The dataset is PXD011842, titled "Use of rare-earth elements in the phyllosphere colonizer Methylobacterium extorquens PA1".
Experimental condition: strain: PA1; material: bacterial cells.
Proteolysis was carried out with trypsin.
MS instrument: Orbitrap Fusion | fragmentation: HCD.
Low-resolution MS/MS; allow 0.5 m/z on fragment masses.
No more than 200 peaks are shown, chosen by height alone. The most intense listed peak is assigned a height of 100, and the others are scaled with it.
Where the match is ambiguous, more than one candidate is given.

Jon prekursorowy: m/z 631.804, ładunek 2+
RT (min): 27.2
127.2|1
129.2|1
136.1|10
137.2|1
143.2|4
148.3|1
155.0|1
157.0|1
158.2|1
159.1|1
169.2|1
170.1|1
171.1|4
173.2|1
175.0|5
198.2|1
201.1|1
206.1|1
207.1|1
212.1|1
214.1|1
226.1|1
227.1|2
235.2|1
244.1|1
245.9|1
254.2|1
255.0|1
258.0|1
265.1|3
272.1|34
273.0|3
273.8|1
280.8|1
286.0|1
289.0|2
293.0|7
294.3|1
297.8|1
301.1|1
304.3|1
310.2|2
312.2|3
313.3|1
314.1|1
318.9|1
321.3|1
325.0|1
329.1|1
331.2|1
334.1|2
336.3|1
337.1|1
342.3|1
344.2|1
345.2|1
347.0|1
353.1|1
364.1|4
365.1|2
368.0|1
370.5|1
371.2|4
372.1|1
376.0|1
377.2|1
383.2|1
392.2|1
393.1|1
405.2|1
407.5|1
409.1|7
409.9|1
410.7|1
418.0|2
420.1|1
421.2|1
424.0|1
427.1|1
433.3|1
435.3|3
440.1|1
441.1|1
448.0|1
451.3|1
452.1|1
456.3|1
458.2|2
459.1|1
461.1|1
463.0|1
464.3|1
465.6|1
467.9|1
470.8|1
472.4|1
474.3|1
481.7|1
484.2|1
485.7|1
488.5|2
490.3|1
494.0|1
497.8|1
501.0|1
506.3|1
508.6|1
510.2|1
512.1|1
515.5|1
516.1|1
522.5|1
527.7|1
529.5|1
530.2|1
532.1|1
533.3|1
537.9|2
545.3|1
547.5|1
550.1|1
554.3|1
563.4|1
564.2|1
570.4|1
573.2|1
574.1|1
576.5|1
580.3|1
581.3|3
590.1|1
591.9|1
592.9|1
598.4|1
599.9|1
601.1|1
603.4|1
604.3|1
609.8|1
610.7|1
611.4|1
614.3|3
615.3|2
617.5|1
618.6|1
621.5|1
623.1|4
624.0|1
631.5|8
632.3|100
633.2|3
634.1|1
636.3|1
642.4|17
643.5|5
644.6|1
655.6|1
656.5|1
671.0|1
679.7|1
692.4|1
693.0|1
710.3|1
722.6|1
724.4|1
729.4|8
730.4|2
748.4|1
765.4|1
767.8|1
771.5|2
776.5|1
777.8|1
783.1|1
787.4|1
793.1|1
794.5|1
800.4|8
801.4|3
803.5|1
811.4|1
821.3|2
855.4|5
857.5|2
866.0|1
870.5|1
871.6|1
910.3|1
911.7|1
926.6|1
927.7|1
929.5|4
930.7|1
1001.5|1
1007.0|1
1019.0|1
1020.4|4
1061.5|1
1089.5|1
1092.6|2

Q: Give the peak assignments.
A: 272.1 [y(2)] | 642.4 [y(6)] | 136.1 [Imm-Y] | 800.4 [y(8)] | 729.4 [y(7)] | 175.0 [y(1)] | 643.5 [y(6) 13C] | 929.5 [y(9)] | 171.1 [b(2)] | 623.1 [p-H2O^2] | 143.2 [a(2)] | 801.4 [y(8) 13C] | 435.3 [a(4)] | 730.4 [y(7) 13C] | 771.5 [b(8)-H2O] | 1092.6 [y(10)] | 603.4 [b(6)-H2O] | 474.3 [y(4)] | 506.3 [a(5)] | 930.7 [y(9) 13C] | 254.2 [y(2)-H2O] | 604.3 [b(6)-H2O 13C]

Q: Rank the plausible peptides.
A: AVYEASPASDPR
Confidence: secure

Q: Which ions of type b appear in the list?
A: b2.

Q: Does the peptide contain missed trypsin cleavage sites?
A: Count: 0.